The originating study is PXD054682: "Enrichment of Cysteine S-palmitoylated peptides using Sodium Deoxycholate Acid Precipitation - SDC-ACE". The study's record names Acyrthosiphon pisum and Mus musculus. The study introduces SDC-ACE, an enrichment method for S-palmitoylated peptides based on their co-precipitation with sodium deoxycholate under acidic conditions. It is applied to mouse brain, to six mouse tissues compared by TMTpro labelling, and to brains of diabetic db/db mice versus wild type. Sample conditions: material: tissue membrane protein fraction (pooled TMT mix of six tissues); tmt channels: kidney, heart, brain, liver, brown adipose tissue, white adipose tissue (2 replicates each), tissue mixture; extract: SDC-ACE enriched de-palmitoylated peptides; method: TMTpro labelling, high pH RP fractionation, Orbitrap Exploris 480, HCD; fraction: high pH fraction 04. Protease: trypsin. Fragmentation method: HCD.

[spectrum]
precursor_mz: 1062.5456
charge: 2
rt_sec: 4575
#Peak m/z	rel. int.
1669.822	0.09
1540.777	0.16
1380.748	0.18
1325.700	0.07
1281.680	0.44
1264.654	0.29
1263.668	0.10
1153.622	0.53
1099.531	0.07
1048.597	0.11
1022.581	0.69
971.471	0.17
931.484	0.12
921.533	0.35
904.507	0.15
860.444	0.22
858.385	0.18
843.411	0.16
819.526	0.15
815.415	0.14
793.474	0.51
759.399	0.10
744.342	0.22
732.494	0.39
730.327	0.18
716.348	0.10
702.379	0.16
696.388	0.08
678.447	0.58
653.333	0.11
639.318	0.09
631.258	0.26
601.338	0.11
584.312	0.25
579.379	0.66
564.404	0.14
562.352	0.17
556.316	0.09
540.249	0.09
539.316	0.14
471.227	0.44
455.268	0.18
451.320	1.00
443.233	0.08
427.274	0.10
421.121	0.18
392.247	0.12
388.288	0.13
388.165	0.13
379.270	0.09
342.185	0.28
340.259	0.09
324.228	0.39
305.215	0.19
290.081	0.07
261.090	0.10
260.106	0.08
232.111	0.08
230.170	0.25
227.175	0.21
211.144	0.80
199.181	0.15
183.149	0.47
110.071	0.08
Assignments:
* 451.320 = y1
* 211.144 = b2
* 1022.581 = y6
* 579.379 = y2
* 678.447 = y3
* 1153.622 = y7
* 793.474 = y4
* 183.149 = a2
* 471.227 = int PLME
* 1281.680 = y8
* 324.228 = b3
* 921.533 = y5
* 1264.654 = y8-NH3
* 342.185 = int PLM
* 631.258 = int PLMEC[Carbamidomethyl]
* 584.312 = b5
* 744.342 = b6
* 305.215 = intact tag
* 1380.748 = y9
* 421.121 = int MEC[Carbamidomethyl]
* 730.327 = int PLMEC[Carbamidomethyl]V
* 455.268 = b4
* 562.352 = y2-NH3
* 971.471 = b8
* 843.411 = b7
* 1540.777 = y10
* 904.507 = y5-NH3
* 815.415 = a7
* 388.165 = int C[Carbamidomethyl]VQ
* 427.274 = a4
* 1263.668 = y8-H2O
* 261.090 = int ME
* 716.348 = a6
* 1669.822 = y11
* 556.316 = a5
* 260.106 = int C[Carbamidomethyl]V
* 232.111 = int C[Carbamidomethyl]V-CO
* 290.081 = int EC[Carbamidomethyl]
Candidates, best first: {"LPLMEC[Carbamidomethyl]VQMTQDVQK[TMTpro]": "firm"}
Elemental formula: C84[13C]7H155N21[15N]2O28S3 | Cleavages seen: 13 of 14 | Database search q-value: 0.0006 | Species: Mus musculus | Measured neutral mass: 2123.077 Da | Residues whose order the peaks leave open: L1-P2